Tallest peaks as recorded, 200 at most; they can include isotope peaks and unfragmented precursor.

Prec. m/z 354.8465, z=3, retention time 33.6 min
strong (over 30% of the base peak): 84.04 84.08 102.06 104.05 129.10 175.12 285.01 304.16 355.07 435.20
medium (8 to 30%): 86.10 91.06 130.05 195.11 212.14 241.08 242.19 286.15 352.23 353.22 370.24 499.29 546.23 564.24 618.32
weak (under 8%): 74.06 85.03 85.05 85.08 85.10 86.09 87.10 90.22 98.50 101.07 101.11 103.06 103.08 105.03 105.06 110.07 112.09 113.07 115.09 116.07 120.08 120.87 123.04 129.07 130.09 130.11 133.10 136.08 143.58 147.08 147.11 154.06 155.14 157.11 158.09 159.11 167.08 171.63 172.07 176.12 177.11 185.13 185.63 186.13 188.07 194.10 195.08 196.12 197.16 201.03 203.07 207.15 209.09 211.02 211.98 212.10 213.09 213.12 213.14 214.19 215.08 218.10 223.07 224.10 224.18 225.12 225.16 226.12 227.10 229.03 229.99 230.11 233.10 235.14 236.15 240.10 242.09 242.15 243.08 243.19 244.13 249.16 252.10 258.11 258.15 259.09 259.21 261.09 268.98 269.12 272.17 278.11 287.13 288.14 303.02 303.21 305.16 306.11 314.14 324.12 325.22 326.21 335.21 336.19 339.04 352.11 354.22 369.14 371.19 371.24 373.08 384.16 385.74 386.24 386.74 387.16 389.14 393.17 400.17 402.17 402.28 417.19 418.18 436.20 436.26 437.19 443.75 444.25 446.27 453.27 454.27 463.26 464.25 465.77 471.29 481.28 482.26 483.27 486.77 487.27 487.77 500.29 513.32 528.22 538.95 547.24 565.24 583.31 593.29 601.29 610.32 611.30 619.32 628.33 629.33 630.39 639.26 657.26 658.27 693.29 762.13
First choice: KLQEEMER - confident
PTMs: none | Elemental formula: C43H75N13O16S | Calculated monoisotopic mass: 1061.5175 Da | Precursor error: +0.1 ppm | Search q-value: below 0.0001 | Precursor neutral mass: 1061.518 Da | Order not shown by the fragments: K1-L2
What each peak is: 84.04 immonium E-H2O, 84.08 immonium K-NH3, 85.05 immonium E-H2O 13C, 85.08 immonium K-NH3 13C, 86.10 immonium L/I, 87.10 immonium L/I 13C, 101.07 immonium Q, 101.11 a1, 102.06 immonium E, 103.06 immonium E 13C, 104.05 immonium M, 105.06 immonium M 13C, 112.09 immonium R-NH3, 143.58 y2-H2O^2, 157.11 y1-H2O, 158.09 y1-NH3, 175.12 y1, 176.12 y1 13C, 177.11 b3-NH3^2, 185.63 b3^2, 186.13 b3^2 13C, 214.19 a2, 218.10 y3^2, 224.18 b2-H2O, 225.16 b2-NH3, 230.11 int QE-CO, 233.10 int EM-CO, 240.10 int QE-H2O, 241.08 int EE-H2O, 242.09 int EE-H2O 13C, 242.15 int LQ, 242.19 b2, 243.08 int EM-H2O, 243.19 b2 13C, 258.11 int QE, 259.09 int EE, 261.09 int EM, 286.15 y2-H2O, 287.13 y2-NH3, 304.16 y2, 305.16 y2 13C, 352.23 b3-H2O, 353.22 b3-NH3, 354.22 b3-NH3 13C, 370.24 b3, 371.19 int LQE, 402.17 y6-H2O^2, 417.19 y3-H2O, 418.18 y3-NH3, 435.20 y3, 436.20 y3 13C, 471.29 a4, 481.28 b4-H2O, 482.26 b4-NH3, 483.27 b4-NH3 13C, 499.29 b4, 500.29 b4 13C, 546.23 y4-H2O, 547.24 y4-H2O 13C, 564.24 y4, 610.32 b5-H2O, 611.30 b5-NH3, 628.33 b5, 629.33 b5 13C, 693.29 y5

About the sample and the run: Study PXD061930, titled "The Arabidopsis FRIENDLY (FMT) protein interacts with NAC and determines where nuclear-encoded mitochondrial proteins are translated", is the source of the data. Biological source: Arabidopsis thaliana. The sample: material: seedlings; time: 8 days growth, 6 h biotin labelling; medium: liquid medium; extract: streptavidin-purified biotinylated proteins, on-bead trypsin digest. Proteins were digested with trypsin. Acquired on Q Exactive Plus.